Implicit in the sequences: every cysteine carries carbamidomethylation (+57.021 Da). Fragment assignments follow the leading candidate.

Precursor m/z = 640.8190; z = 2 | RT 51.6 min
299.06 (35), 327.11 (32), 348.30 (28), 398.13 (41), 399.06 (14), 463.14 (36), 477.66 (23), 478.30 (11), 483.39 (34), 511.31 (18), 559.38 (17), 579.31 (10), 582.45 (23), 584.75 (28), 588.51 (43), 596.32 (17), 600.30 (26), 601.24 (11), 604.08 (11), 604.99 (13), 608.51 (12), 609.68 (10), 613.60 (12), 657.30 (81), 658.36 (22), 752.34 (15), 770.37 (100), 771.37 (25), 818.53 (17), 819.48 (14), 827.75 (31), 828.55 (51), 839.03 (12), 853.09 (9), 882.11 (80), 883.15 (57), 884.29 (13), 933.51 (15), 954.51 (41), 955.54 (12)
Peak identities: 348.30 [y4], 463.14 [y5], 600.30 [y6], 657.30 [y7], 770.37 [y8], 954.51 [y10], 477.66 [y10²⁺], 327.11 [b2], 398.13 [b3], 511.31 [b4], 818.53 [b7], 933.51 [b8], 752.34 [y8-H2O], 299.06 [a2], 596.32 [a5], 399.06 [b3 isotope], 601.24 [y6 isotope], 658.36 [y7 isotope], 771.37 [y8 isotope], 955.54 [y10 isotope]
Hits:
- YYAILGHN(deam)GSGK	99%
Modifications: deamidation on N8
Theoretical neutral mass: 1279.6197 Da
Explained intensity: 55%
Protein: Energy-coupling factor transporter ATP-binding protein EcfA1 (ecfA1, Q601T5)
Species: Mesomycoplasma hyopneumoniae
Precursor neutral mass: 1279.623 Da
Order not shown by the fragments: G9-K12

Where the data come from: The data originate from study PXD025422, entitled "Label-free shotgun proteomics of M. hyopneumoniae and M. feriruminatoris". Species in the dataset: Mesomycoplasma hyopneumoniae 232 and Mycoplasma feriruminatoris. The sample: strain: 232; material: cells; medium: Hayflick medium without glucose with 0.5% sodium pyruvate; time: 48 h growth. Proteins were subjected to digestion with trypsin. How were the spectra acquired? On LTQ Orbitrap Velos, using CID. Fragment m/z values are accurate only to about 0.5.